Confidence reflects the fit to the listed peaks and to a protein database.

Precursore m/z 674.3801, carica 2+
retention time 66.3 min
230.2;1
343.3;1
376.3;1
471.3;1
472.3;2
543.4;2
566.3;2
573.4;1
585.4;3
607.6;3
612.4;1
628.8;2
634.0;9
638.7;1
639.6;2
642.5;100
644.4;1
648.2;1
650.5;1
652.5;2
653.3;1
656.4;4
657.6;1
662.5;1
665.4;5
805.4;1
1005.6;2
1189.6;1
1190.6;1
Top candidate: [TMT6plex]-LAEEM[Oxidation]LGLAR (weak)
Precursor neutral mass: 1346.746 Da
Fragment matches: 665.4 p-H2O^2+

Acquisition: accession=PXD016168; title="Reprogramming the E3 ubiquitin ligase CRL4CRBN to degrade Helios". Sample source (organism): Homo sapiens. Enzymatic digestion was performed using trypsin. Mass spectrometer Orbitrap Fusion Lumos, fragmentation CID. Fragment tolerance: 0.5 m/z.